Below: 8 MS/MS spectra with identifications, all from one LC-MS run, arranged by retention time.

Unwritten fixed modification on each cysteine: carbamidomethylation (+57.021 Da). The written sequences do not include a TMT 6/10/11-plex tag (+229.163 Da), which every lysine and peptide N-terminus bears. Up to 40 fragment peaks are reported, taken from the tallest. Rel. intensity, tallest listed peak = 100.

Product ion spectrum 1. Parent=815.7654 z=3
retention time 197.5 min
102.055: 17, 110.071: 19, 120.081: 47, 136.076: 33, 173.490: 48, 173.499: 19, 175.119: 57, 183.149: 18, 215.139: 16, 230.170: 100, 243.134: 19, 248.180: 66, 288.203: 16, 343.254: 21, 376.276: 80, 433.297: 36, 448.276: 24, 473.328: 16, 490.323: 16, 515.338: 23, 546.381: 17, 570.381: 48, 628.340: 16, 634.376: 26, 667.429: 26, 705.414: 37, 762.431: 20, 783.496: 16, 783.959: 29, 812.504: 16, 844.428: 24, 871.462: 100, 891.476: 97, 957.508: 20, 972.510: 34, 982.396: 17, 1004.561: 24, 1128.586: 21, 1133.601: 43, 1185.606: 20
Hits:
1) ITAPSLTEAM[+15.9949]GPDVEVTAIER, probability 90%
Monoisotopic mass: 2444.2671 Da
Precursor mass error: +3.0 ppm
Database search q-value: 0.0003
Fragment annotation:
102.055: 17 E immonium, 110.071: 19 ?, 120.081: 47 ?, 136.076: 33 ?, 173.490: 48 ?, 173.499: 19 ?, 175.119: 57 y1, 183.149: 18 ?, 215.139: 16 ?, 230.170: 100 whole tag, 243.134: 19 ?, 248.180: 66 ?, 288.203: 16 ?, 343.254: 21 b1, 376.276: 80 ?, 433.297: 36 ?, 448.276: 24 ?, 473.328: 16 ?, 490.323: 16 ?, 515.338: 23 b3, 546.381: 17 ?, 570.381: 48 ?, 628.340: 16 ?, 634.376: 26 ?, 667.429: 26 ?, 705.414: 37 ?, 762.431: 20 ?, 783.496: 16 ?, 783.959: 29 ?, 812.504: 16 b6, 844.428: 24 ?, 871.462: 100 ?, 891.476: 97 ?, 957.508: 20 ?, 972.510: 34 ?, 982.396: 17 ?, 1004.561: 24 ?, 1128.586: 21 y10, 1133.601: 43 ?, 1185.606: 20 y11
Likely co-fragmented peptide: QYLAGELEVELTPQGTLAER (3+), giving b3 634.376, b4 705.414, b5 762.431, y8 871.462, b6 891.476, y9 972.510, b7 1004.561, b8 1133.601

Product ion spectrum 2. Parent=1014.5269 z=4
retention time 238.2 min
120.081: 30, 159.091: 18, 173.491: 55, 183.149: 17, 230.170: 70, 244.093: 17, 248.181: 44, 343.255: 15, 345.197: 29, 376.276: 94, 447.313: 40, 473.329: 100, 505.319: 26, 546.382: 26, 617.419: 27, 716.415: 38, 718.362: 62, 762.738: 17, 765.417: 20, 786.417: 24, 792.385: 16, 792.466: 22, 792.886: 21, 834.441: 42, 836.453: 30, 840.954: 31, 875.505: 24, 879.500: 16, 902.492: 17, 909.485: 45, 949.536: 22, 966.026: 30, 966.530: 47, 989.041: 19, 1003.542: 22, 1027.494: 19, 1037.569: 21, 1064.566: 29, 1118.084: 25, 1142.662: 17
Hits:
1) DPFEPPDAPDKPIVEEVTSNSMVVTWNEPK, probability 90%
Monoisotopic mass: 4054.0854 Da
Precursor mass error: -1.7 ppm
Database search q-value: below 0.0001
Fragment annotation:
120.081: 30 F immonium, 159.091: 18 W immonium, 173.491: 55 ?, 183.149: 17 ?, 230.170: 70 whole tag, 244.093: 17 NE internal, 248.181: 44 ?, 343.255: 15 ?, 345.197: 29 b1, 376.276: 94 y1, 447.313: 40 ?, 473.329: 100 y2, 505.319: 26 ?, 546.382: 26 ?, 617.419: 27 ?, 716.415: 38 y4, 718.362: 62 b4, 762.738: 17 ?, 765.417: 20 ?, 786.417: 24 ?, 792.385: 16 ?, 792.466: 22 ?, 792.886: 21 ?, 834.441: 42 b11(2+), 836.453: 30 ?, 840.954: 31 ?, 875.505: 24 ?, 879.500: 16 ?, 902.492: 17 y5, 909.485: 45 ?, 949.536: 22 ?, 966.026: 30 ?, 966.530: 47 ?, 989.041: 19 b14(2+), 1003.542: 22 y6, 1027.494: 19 b7, 1037.569: 21 ?, 1064.566: 29 ?, 1118.084: 25 b16(2+), 1142.662: 17 ?

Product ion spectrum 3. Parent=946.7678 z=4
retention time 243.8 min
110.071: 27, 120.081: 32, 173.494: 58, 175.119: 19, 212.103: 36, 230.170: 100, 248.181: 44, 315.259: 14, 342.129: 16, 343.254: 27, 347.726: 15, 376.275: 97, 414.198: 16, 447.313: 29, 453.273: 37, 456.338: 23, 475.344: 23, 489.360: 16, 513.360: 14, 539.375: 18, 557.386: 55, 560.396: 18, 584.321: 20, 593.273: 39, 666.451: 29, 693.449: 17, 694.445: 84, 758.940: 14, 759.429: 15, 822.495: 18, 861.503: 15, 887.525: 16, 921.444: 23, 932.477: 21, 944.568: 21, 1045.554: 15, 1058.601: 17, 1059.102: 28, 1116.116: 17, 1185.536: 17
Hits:
1) IITHPNFNGNTLDNDIM[+15.9949]LIKLSSPATLNSR, probability 90%
Monoisotopic mass: 3783.0395 Da
Precursor mass error: +0.7 ppm
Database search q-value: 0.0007
Fragment annotation:
110.071: 27 H immonium, 120.081: 32 F immonium, 173.494: 58 ?, 175.119: 19 y1, 212.103: 36 ?, 230.170: 100 whole tag, 248.181: 44 ?, 315.259: 14 a1, 342.129: 16 ?, 343.254: 27 b1, 347.726: 15 b4(2+), 376.275: 97 ?, 414.198: 16 ?, 447.313: 29 ?, 453.273: 37 b6(2+), 456.338: 23 b2, 475.344: 23 ?, 489.360: 16 ?, 513.360: 14 ?, 539.375: 18 b3-18, 557.386: 55 b3, 560.396: 18 ?, 584.321: 20 ?, 593.273: 39 ?, 666.451: 29 a4, 693.449: 17 ?, 694.445: 84 b4, 758.940: 14 ?, 759.429: 15 ?, 822.495: 18 ?, 861.503: 15 ?, 887.525: 16 b6-18, 921.444: 23 ?, 932.477: 21 y9, 944.568: 21 ?, 1045.554: 15 y10, 1058.601: 17 ?, 1059.102: 28 ?, 1116.116: 17 ?, 1185.536: 17 ?

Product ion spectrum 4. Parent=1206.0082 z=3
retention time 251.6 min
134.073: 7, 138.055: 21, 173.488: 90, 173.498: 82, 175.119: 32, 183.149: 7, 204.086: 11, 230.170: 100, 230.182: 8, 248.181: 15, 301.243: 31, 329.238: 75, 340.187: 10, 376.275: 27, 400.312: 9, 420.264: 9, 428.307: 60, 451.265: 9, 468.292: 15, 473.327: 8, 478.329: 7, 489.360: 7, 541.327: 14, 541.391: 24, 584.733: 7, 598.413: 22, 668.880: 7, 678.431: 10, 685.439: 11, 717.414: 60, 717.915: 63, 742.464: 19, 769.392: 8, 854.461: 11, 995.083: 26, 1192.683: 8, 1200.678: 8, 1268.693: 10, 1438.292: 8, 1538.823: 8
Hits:
1) VVLGSGPLESSVLVTIEASDSGTGSIPRPIPPVR, probability 90%
Monoisotopic mass: 3615.0086 Da
Precursor mass error: -1.6 ppm
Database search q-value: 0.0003
Fragment annotation:
134.073: 7 ?, 138.055: 21 ?, 173.488: 90 ?, 173.498: 82 ?, 175.119: 32 y1, 183.149: 7 ?, 204.086: 11 ?, 230.170: 100 whole tag, 230.182: 8 ?, 248.181: 15 ?, 301.243: 31 a1, 329.238: 75 b1, 340.187: 10 PLE internal, 376.275: 27 ?, 400.312: 9 a2, 420.264: 9 ?, 428.307: 60 b2, 451.265: 9 y4-17, 468.292: 15 y4, 473.327: 8 ?, 478.329: 7 ?, 489.360: 7 ?, 541.327: 14 ?, 541.391: 24 b3, 584.733: 7 ?, 598.413: 22 b4, 668.880: 7 ?, 678.431: 10 y6, 685.439: 11 b5, 717.414: 60 y14(2+), 717.915: 63 y14(2+)+i, 742.464: 19 b6, 769.392: 8 ?, 854.461: 11 ?, 995.083: 26 ?, 1192.683: 8 ?, 1200.678: 8 ?, 1268.693: 10 ?, 1438.292: 8 ?, 1538.823: 8 ?

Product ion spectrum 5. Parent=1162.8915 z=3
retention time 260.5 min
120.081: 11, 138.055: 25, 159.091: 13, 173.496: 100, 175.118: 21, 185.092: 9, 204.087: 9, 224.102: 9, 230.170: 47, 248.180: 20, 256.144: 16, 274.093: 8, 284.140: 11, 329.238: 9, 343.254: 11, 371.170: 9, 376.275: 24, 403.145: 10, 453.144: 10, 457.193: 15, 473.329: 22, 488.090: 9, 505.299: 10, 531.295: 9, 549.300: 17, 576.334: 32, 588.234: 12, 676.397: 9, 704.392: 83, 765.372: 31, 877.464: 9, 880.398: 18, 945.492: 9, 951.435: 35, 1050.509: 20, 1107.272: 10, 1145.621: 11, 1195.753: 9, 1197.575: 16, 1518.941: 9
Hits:
1) AGFAQPSGLSVASEDPWSCLFVADSESSTVR, probability 90%
Monoisotopic mass: 3485.6612 Da
Precursor mass error: -2.4 ppm
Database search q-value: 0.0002
Fragment annotation:
120.081: 11 F immonium, 138.055: 25 ?, 159.091: 13 W immonium, 173.496: 100 ?, 175.118: 21 y1, 185.092: 9 PS internal, 204.087: 9 ?, 224.102: 9 ?, 230.170: 47 whole tag, 248.180: 20 ?, 256.144: 16 PW-28 internal, 274.093: 8 ?, 284.140: 11 PW internal, 329.238: 9 ?, 343.254: 11 ?, 371.170: 9 PWS internal, 376.275: 24 ?, 403.145: 10 ASED internal, 453.144: 10 ?, 457.193: 15 ?, 473.329: 22 ?, 488.090: 9 ?, 505.299: 10 b3, 531.295: 9 y5-18, 549.300: 17 y5, 576.334: 32 b4, 588.234: 12 ?, 676.397: 9 a5, 704.392: 83 b5, 765.372: 31 y7, 877.464: 9 ?, 880.398: 18 y8, 945.492: 9 b8, 951.435: 35 y9, 1050.509: 20 y10, 1107.272: 10 ?, 1145.621: 11 b10, 1195.753: 9 ?, 1197.575: 16 y11, 1518.941: 9 ?

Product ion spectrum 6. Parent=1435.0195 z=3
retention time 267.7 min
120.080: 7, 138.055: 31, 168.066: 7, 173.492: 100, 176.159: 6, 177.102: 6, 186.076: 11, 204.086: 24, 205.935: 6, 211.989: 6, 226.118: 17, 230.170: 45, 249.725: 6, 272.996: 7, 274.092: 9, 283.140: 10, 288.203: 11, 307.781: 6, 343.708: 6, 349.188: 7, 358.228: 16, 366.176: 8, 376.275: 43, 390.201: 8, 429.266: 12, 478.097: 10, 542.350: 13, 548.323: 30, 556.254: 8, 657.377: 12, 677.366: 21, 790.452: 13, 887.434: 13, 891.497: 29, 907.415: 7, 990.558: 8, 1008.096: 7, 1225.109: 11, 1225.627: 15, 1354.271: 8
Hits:
1) QAIDDDCNQTGQMTAGFLDWPQGTFASQVTLEGDK, probability 90%
Monoisotopic mass: 4302.0251 Da
Precursor mass error: +2.7 ppm
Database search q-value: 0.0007
Protein match: Electron transfer flavoprotein subunit beta (ETFB, Q6UAQ8)
Fragment annotation:
120.080: 7 F immonium, 138.055: 31 ?, 168.066: 7 ?, 173.492: 100 ?, 176.159: 6 ?, 177.102: 6 ?, 186.076: 11 ?, 204.086: 24 ?, 205.935: 6 ?, 211.989: 6 ?, 226.118: 17 ?, 230.170: 45 whole tag, 249.725: 6 ?, 272.996: 7 ?, 274.092: 9 ?, 283.140: 10 PQG internal, 288.203: 11 ?, 307.781: 6 ?, 343.708: 6 ?, 349.188: 7 ?, 358.228: 16 b1, 366.176: 8 ?, 376.275: 43 y1, 390.201: 8 ?, 429.266: 12 b2, 478.097: 10 ?, 542.350: 13 b3, 548.323: 30 y3, 556.254: 8 ?, 657.377: 12 b4, 677.366: 21 y4, 790.452: 13 y5, 887.434: 13 b6, 891.497: 29 y6, 907.415: 7 ?, 990.558: 8 y7, 1008.096: 7 ?, 1225.109: 11 ?, 1225.627: 15 ?, 1354.271: 8 ?

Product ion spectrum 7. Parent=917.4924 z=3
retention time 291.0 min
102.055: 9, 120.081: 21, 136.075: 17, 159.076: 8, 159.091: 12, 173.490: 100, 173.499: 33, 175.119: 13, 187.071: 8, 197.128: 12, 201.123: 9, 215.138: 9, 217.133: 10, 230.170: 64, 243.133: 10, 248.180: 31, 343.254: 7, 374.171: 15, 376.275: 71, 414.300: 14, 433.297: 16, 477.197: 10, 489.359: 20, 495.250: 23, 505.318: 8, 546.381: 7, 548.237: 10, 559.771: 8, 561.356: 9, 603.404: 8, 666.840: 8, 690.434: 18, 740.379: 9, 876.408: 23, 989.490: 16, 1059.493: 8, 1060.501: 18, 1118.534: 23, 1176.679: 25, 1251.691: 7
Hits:
1) LDCSGNLELTELPFELSNLK, probability 90%
Monoisotopic mass: 2749.4614 Da
Precursor mass error: -2.2 ppm
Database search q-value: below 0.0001
Fragment annotation:
102.055: 9 E immonium, 120.081: 21 F immonium, 136.075: 17 ?, 159.076: 8 ?, 159.091: 12 ?, 173.490: 100 ?, 173.499: 33 ?, 175.119: 13 ?, 187.071: 8 ?, 197.128: 12 ?, 201.123: 9 ?, 215.138: 9 ?, 217.133: 10 ?, 230.170: 64 whole tag, 243.133: 10 ?, 248.180: 31 ?, 343.254: 7 b1, 374.171: 15 PFE internal, 376.275: 71 y1, 414.300: 14 ?, 433.297: 16 ?, 477.197: 10 ?, 489.359: 20 y2, 495.250: 23 ?, 505.318: 8 ?, 546.381: 7 ?, 548.237: 10 ?, 559.771: 8 ?, 561.356: 9 ?, 603.404: 8 y3, 666.840: 8 ?, 690.434: 18 y4, 740.379: 9 ?, 876.408: 23 b6, 989.490: 16 b7, 1059.493: 8 ?, 1060.501: 18 ?, 1118.534: 23 b8, 1176.679: 25 y8, 1251.691: 7 ?

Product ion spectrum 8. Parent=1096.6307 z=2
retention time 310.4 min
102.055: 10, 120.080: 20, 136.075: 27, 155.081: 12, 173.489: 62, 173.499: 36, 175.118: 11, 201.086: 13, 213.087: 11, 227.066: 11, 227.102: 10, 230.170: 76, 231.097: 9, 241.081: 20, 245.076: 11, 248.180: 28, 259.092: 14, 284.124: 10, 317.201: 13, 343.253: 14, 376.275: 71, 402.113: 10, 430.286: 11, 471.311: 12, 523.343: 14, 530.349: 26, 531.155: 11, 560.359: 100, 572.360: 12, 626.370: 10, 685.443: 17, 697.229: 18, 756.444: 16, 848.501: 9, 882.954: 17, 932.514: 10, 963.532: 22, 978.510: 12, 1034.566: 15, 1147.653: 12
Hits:
1) LQTLYDALISVADPSK, probability 99%
Monoisotopic mass: 2191.2506 Da
Precursor mass error: -1.7 ppm
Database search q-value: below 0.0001
Fragment annotation:
102.055: 10 ?, 120.080: 20 ?, 136.075: 27 Y immonium, 155.081: 12 ?, 173.489: 62 ?, 173.499: 36 ?, 175.118: 11 ?, 201.086: 13 ?, 213.087: 11 ?, 227.066: 11 ?, 227.102: 10 ?, 230.170: 76 whole tag, 231.097: 9 ?, 241.081: 20 ?, 245.076: 11 ?, 248.180: 28 ?, 259.092: 14 ?, 284.124: 10 ADP internal, 317.201: 13 ?, 343.253: 14 b1, 376.275: 71 y1, 402.113: 10 ?, 430.286: 11 ?, 471.311: 12 b2, 523.343: 14 ?, 530.349: 26 ?, 531.155: 11 ?, 560.359: 100 y3, 572.360: 12 b3, 626.370: 10 ?, 685.443: 17 b4, 697.229: 18 ?, 756.444: 16 ?, 848.501: 9 b5, 882.954: 17 ?, 932.514: 10 y7, 963.532: 22 b6, 978.510: 12 ?, 1034.566: 15 b7, 1147.653: 12 b8

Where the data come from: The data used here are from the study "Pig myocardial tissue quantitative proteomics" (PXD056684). Material from Sus scrofa domesticus was analysed. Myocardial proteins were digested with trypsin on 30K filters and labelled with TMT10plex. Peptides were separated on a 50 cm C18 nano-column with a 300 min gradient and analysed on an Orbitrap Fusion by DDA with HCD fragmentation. Sample details: strain: Large White; material: myocardial tissue. The proteins were cleaved with trypsin. The fragmentation method was HCD, and the measurements were made on Orbitrap Fusion.